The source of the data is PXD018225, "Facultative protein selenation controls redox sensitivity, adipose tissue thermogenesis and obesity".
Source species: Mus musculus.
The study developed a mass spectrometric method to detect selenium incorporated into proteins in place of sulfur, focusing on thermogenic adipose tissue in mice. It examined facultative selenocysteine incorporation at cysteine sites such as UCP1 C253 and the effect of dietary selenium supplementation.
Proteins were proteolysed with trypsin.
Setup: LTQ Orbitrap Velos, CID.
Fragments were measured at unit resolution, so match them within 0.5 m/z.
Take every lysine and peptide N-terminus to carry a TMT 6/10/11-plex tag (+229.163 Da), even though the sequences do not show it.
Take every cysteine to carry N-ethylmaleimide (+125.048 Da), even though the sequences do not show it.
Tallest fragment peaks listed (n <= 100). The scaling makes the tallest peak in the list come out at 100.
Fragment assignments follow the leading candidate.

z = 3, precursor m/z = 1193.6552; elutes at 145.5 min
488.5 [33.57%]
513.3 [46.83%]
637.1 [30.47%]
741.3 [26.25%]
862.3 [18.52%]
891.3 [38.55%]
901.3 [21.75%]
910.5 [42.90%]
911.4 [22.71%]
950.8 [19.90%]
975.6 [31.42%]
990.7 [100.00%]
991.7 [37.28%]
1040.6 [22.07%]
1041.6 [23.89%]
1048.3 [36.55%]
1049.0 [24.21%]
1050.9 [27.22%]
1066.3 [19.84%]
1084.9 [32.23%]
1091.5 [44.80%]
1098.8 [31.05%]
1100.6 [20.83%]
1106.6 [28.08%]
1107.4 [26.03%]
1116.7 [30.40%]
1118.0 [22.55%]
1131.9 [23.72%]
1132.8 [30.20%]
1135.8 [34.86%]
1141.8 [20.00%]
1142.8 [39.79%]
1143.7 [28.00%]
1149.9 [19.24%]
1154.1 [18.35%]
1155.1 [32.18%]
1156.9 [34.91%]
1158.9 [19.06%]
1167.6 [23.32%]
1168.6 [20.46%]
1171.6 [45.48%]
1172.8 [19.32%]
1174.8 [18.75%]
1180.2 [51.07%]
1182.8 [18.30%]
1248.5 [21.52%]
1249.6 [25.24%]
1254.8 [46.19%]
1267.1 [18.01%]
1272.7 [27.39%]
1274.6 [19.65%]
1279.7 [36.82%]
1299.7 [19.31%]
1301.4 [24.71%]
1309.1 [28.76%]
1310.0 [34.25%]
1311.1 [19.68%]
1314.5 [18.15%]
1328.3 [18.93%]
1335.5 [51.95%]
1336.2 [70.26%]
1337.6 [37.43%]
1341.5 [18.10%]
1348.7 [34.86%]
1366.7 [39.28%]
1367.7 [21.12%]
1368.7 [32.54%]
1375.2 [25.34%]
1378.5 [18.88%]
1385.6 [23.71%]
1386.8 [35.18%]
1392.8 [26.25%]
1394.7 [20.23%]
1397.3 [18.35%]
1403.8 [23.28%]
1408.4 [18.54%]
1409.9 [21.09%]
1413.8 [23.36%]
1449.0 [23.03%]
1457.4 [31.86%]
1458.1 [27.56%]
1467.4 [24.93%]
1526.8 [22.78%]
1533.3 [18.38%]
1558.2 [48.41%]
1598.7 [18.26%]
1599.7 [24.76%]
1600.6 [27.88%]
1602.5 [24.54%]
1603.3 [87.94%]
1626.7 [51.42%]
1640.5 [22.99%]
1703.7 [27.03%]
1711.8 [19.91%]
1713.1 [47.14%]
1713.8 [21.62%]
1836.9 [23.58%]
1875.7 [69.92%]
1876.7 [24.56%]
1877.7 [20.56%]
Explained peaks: 488.5 y4^2+, 637.1 b9^2+, 910.5 b6, 911.4 b6 iso1, 975.6 y4, 990.7 y12^2+, 1041.6 b16-18^2+, 1048.3 y13^2+, 1050.9 b16^2+, 1154.1 y15^2+, 1272.7 b9, 1335.5 y18^2+, 1366.7 y7, 1385.6 b10, 1392.8 y19^2+, 1457.4 y20^2+, 1599.7 b12, 1600.6 b12 iso1, 1602.5 b23^2+
Top hit: VHTVEDYQAIVDAEWNILYDKLEK (90%)
Monoisotopic mass: 3577.9277 Da
Precursor mass error: +4.5 ppm
Share of listed intensity explained: 22%
Backbone bonds with an ion: 11 of 23